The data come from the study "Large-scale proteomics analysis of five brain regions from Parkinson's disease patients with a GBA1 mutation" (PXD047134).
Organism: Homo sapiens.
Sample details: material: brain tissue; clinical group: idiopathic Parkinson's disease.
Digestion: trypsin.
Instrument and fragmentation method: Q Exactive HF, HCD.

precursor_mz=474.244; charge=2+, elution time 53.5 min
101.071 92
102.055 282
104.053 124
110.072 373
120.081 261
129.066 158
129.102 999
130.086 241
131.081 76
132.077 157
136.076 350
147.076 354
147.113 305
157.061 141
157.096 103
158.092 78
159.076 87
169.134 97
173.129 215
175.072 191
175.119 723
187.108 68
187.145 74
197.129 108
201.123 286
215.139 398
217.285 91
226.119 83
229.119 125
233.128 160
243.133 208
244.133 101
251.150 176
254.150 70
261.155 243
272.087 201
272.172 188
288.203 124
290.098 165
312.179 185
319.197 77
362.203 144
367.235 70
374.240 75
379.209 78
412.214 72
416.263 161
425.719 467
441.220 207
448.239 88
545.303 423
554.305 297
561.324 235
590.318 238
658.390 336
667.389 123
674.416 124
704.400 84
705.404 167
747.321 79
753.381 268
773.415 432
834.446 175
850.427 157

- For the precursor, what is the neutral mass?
  (m/z − 1.00728) × 2 = 946.473 Da.

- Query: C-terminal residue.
  Arginine, symbol R.

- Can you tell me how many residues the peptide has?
  Peptide length = 8 residues.

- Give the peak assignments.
  y1	175.119
y2	288.203
y3	416.263
y4	545.303
y5	658.390
y6	773.415
b2	175.072
b3	290.098
y1-NH3	158.092
b2-H2O	157.061
b3-H2O	272.087
a2	147.076
imm. Q	101.071
imm. E	102.055

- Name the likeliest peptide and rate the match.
  SSDLEQLR
Probability: 0.99

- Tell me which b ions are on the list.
  b2 and b3.

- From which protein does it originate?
  Proton-coupled zinc antiporter SLC30A9, mitochondrial (SLC30A9, Q6PML9), residues 144 to 151.

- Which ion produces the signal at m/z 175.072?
  That's b2 at m/z 175.072, in other words the first 2 residues (SS), charge 1+.

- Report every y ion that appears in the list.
  y1, y2, y3, y4, y5 and y6.